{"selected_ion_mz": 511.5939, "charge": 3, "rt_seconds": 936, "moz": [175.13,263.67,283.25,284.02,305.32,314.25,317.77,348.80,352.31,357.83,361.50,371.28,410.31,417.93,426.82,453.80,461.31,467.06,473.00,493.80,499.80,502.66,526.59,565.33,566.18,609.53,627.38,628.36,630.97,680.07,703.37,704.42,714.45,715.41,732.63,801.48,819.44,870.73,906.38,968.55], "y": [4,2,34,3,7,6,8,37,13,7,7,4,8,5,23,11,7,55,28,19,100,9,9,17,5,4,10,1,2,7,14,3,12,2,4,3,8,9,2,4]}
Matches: {"(+229.16)-APQTSSS(+79.97)PPPVR": "98%"}
Modified residues: a TMT 6/10/11-plex tag on the N-terminus and phosphorylation on S7 | Formula: C60[13C]4H107N17[15N]O23P | Calculated monoisotopic mass: 1531.7599 Da | Precursor mass error: +0.0 ppm | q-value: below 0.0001 | Species: Homo sapiens | Order not fixed by the main ion series: A1-T4, P10-V11
Fragment assignments:
175.13 y1
371.28 y3
565.33 y5
283.25 y5 2+
819.44 y7
410.31 y7 2+
906.38 y8
453.80 y8 2+
627.38 b4
314.25 b4 2+
714.45 b5
801.48 b6
968.55 b7
680.07 b11 2+
317.77 y6-H3PO4 2+
361.50 y7-H3PO4 2+
566.18 y5 13C
628.36 b4 13C
715.41 b5 13C

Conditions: The biological material was derived from Homo sapiens. Conditions of this sample: strain: ALL-5 primary acute lymphoblastic leukemia cells; material: cells (G1 phase, elutriated); health: acute lymphoblastic leukemia; medium: Iscove's Modified Dulbecco's Medium with supplements; extract: phosphopeptide enriched (TiO2 and Fe-NTA). Proteins were proteolysed with trypsin. Acquisition was done on Orbitrap Fusion Lumos. Fragment masses are of low resolution, good to about 0.5 m/z.